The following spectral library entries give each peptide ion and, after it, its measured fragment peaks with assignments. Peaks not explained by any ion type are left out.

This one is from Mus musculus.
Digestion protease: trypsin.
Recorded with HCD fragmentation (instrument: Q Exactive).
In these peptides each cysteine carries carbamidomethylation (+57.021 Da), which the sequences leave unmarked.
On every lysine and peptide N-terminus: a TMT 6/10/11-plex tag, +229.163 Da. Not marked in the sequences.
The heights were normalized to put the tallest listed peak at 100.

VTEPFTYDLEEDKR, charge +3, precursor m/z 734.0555
'112.087': 6 = R-NH3 immonium
'120.081': 10 = F immonium
'136.076': 16 = Y immonium
'158.093': 8 = y1-NH3
'175.119': 63 = y1
'213.087': 4 = TE-H2O internal
'217.134': 5 = PF-CO internal
'230.170': 100 = tag ion
'231.098': 4 = TE internal
'243.134': 3 = LE internal
'245.128': 4 = PF internal
'266.692': 77 = y2(2+)
'301.244': 18 = a1
'324.206': 8 = y3(2+)
'328.167': 3 = PFT-H2O internal
'329.239': 21 = b1
'346.176': 4 = PFT internal
'380.146': 3 = TYD internal
'388.727': 6 = y4(2+)
'430.287': 10 = b2
'509.791': 21 = y6(2+)
'515.351': 5 = y2-NH3
'531.335': 8 = a3
'532.377': 20 = y2
'541.317': 3 = b3-H2O
'559.330': 30 = b3
'624.267': 3 = PFTYD internal
'656.382': 3 = b4
'776.448': 4 = y4
'803.450': 8 = b5
'821.420': 9 = y11(2+)
'821.920': 11 = y11(2+) M+1
'886.493': 4 = b6-H2O
'904.500': 3 = b6
'905.490': 4 = y5
'1018.575': 4 = y6
'1182.591': 8 = b8
Confidence: almost certain, 99%